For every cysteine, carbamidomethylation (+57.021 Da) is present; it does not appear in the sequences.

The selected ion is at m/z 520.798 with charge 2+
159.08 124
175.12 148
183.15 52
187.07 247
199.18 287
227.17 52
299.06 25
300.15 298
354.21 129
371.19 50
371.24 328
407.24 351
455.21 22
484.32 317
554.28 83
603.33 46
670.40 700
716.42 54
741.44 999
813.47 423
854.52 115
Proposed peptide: DAIAWLPVR
Estimated confidence: 0.99
Next best: n/a
Modifications: none | Molecular formula: C49H77N13O12 | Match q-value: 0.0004 | Measured neutral mass: 1039.581 Da
Assigned peaks: 175.12 y1 | 371.24 y3 | 484.32 y4 | 670.40 y5 | 741.44 y6 | 854.52 y7 | 187.07 b2 | 300.15 b3 | 371.19 b4 | 354.21 y3-NH3 | 159.08 a2

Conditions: Sample details: organism: Homo sapiens; material: dental calculus (ancient). Enzyme: trypsin. Run on Q Exactive HF.